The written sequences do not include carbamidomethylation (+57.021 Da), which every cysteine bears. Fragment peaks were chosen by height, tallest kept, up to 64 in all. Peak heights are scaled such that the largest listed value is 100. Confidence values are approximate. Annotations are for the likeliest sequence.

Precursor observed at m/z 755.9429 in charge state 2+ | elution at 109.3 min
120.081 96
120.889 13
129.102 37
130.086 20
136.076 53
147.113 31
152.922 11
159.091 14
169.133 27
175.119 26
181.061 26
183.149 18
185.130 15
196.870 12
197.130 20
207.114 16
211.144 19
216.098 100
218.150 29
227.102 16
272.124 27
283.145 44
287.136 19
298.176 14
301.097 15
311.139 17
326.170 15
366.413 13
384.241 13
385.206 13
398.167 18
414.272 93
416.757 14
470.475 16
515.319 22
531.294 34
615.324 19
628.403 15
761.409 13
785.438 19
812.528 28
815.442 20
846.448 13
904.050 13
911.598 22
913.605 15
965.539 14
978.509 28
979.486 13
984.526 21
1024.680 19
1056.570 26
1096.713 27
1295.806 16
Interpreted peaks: 147.113 (y(1) +K), 218.150 (y(2) +A), 414.272 (y(4) +PV), 515.319 (y(5) +T), 628.403 (y(6) +L), 812.528 (y(8) +AL), 911.598 (y(9) +V), 1024.680 (y(10) +L), 1295.806 (y(13) +AEA), 216.098 (b(2) +SQ), 287.136 (b(3) +A), 129.102 (y(1)-18), 130.086 (y(1)-17), 398.167 (b(4)-18), 272.124 (internal AEA), 298.176 (internal TPV), 385.206 (internal AEAL)
Call: SQAEALVALLTPVAK
Estimated confidence: 99%
Could also be: nothing close
Residues whose order the peaks leave open: S1-Q2, E4-A5, A8-L9, P12-V13

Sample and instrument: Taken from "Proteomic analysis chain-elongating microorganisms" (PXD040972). Sample conditions: organism: Clostridium kluyveri-dominated enrichment culture; material: cell pellet; medium: mineral medium. Cleaved with trypsin. The mass spectrometer used was Q Exactive, with HCD as the fragmentation method.